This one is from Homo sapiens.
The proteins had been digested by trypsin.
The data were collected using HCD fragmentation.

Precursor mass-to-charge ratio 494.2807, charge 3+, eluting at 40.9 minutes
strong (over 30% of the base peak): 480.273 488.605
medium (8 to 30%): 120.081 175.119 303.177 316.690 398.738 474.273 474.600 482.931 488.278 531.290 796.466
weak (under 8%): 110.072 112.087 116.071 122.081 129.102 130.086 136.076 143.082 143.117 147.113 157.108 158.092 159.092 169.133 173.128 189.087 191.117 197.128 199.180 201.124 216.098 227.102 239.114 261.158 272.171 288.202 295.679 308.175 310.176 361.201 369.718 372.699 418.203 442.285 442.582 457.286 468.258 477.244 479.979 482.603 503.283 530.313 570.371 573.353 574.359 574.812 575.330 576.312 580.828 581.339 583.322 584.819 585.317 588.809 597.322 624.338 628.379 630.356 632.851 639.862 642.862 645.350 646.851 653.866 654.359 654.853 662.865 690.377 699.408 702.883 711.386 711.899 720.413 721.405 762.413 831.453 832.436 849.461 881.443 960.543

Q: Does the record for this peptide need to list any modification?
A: No modifications to list.

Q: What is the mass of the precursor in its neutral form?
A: 1479.820 Da, obtained as 3 × (m/z − 1.00728).

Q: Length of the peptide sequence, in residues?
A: 10 residues long.

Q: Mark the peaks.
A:
ion	m/z
y1	175.119
y2	288.202
y3	474.273
y4	573.353
y5	720.413
y6	849.461
y7^2+	503.283
y8^2+	584.819
y9^2+	662.865
b2^2+	157.108
b4^2+	316.690
b8^2+	597.322
b9^2+	653.866
y1-17	158.092
y6-18	831.453
y6-17	832.436
y8-17^2+	576.312
y9-17^2+	654.359
b4-17^2+	308.175
b5-17^2+	372.699
b8-17^2+	588.809
b9-17^2+	645.350
prec-18^3+	488.278
prec-17^3+	488.605
immonium R-17	112.087
immonium F	120.081
immonium Y	136.076
immonium W	159.092
y8^2+ iso1	585.317

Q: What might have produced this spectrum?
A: RRYREFVWLR (0.99)

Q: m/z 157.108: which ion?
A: m/z 157.108 is assigned as b2^2+, that is, the first 2 residues (RR), charge 2+.

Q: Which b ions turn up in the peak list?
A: b2, b4, b8 and b9.